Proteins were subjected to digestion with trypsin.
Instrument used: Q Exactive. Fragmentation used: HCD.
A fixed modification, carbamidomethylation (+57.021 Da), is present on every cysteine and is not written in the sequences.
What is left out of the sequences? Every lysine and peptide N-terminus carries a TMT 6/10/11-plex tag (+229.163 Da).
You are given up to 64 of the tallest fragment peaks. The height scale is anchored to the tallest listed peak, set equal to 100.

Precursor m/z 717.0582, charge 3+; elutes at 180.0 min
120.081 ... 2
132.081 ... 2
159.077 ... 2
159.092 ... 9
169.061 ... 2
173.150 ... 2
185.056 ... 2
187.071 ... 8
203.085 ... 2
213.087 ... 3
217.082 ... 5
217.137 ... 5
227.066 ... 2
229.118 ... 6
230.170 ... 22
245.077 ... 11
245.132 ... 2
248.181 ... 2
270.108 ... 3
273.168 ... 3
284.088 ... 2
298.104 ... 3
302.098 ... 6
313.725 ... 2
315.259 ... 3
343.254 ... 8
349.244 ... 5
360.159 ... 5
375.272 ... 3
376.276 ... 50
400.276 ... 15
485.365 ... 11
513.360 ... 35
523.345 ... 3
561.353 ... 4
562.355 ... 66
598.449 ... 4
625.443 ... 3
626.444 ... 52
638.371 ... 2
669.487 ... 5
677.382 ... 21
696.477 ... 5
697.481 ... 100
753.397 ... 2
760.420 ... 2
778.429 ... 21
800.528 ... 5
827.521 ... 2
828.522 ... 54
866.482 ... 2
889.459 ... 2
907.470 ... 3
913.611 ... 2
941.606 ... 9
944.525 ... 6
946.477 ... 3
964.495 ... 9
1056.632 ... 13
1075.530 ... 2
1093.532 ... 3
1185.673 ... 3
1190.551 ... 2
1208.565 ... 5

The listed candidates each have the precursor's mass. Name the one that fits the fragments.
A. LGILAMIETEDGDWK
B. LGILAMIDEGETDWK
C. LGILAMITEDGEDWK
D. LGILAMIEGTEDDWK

Choose B, LGILAMIDEGETDWK. A count of matched b and y ions gives 11 for A, 17 for B, 11 for C and 11 for D.

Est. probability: 99%
Matched peaks: y1 at 376.276 | y2 at 562.355 | y3 at 677.382 | y4 at 778.429 | y5 at 907.470 | y6 at 964.495 | y7 at 1093.532 | y8 at 1208.565 | b1 at 343.254 | b2 at 400.276 | b3 at 513.360 | b4 at 626.444 | b5 at 697.481 | b6 at 828.522 | b7 at 941.606 | b8 at 1056.632 | b9 at 1185.673 | y2-17^2 at 273.168 | y4-18 at 760.420 | y5-18 at 889.459 | y6-18 at 946.477 | y7-18 at 1075.530 | y8-18 at 1190.551 | a1 at 315.259 | a3 at 485.365 | a4 at 598.449 | a5 at 669.487 | a6 at 800.528 | a7 at 913.611 | int EG-28 at 159.077 | int EG-18 at 169.061 | int EG at 187.071 | int AM at 203.085 | int TD at 217.082 | int MI-28 at 217.137 | int DE-18 at 227.066 | int ID at 229.118 | int DE at 245.077 | int MI at 245.132 | int DEG-18 at 284.088 | int DEG at 302.098 | int MID at 360.159 | Imm-W at 159.092 | whole tag at 230.170